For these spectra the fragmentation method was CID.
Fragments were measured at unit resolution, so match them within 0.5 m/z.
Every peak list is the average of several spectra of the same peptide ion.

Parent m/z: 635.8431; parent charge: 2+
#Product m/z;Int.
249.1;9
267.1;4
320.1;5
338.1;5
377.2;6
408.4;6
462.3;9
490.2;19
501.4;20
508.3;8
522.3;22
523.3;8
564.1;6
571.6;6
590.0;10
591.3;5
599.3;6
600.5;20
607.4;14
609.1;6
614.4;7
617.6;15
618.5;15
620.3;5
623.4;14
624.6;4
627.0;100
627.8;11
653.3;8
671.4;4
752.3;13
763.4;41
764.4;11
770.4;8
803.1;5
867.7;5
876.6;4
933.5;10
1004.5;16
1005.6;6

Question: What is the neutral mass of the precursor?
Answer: Taking the proton mass 1.00728 off the m/z and then multiplying by 2 gives 1269.672 Da.

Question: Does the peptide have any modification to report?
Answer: No.

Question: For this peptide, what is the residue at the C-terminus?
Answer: Lysine, K.

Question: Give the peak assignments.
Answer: 501.4 = y5, 600.5 = y6 +V, 763.4 = y7 +Y, 876.6 = y8 +I, 933.5 = y9 +G, 1004.5 = y10 +A, 571.6 = y11 2+ +H, 267.1 = b2 +EH, 338.1 = b3 +A, 508.3 = b5 +GI, 671.4 = b6 +Y, 770.4 = b7 +V, 867.7 = b8 +P, 249.1 = b2-H2O, 320.1 = b3-H2O, 377.2 = b4-H2O, 490.2 = b5-H2O, 653.3 = b6-H2O, 752.3 = b7-H2O, 627.0 = precursor-H2O 2+, 764.4 = y7 M+1, 1005.6 = y10 M+1

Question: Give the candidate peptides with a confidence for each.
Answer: EHAGIYVPSIGK (confidence 0.99)

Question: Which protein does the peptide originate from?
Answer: Methylenetetrahydrofolate dehydrogenase [NAD(+)] (mtd1, Q9P786), residues 285 to 296.

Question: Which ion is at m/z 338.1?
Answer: The peak at m/z 338.1 comes from b3, that is, the first 3 residues (EHA), charge 1+.

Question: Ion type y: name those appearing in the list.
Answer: y5, y6, y7, y8, y9, y10 and y11.